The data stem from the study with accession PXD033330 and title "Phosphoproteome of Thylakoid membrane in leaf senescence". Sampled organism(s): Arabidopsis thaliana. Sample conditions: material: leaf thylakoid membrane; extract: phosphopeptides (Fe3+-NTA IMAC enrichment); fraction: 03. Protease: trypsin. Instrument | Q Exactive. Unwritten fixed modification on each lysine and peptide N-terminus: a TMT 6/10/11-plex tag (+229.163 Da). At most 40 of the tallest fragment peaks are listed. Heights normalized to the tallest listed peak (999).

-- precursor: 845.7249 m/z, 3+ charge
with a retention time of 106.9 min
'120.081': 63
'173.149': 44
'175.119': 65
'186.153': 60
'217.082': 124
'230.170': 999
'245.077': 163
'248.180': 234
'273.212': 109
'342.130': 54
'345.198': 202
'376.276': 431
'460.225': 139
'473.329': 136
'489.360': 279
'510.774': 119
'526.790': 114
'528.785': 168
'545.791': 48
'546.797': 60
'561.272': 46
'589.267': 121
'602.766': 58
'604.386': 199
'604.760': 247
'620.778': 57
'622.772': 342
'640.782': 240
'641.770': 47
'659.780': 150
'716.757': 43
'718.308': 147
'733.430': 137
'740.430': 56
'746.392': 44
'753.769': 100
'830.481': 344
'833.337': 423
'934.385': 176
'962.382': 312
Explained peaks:
m/z 217.082: internal-DE-CO
m/z 230.170: whole tag
m/z 245.077: internal-DE
m/z 342.130: internal-DPE
m/z 345.198: b1
m/z 376.276: y1
m/z 460.225: b2
m/z 489.360: y2
m/z 561.272: a3
m/z 589.267: b3
m/z 604.386: y3
m/z 718.308: b4
m/z 733.430: y4
m/z 830.481: y5
m/z 833.337: b5
m/z 934.385: a6
m/z 962.382: b6
Shortlist:
* DDEEDEIDEGDVDPEDLK | confident
Mods: only the fixed ones
Elemental formula: C99[13C]8H165N21[15N]2O47
Theoretical neutral mass: 2534.1437 Da
Matched intensity: 62%
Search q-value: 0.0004
Order not shown by the fragments: I7-D13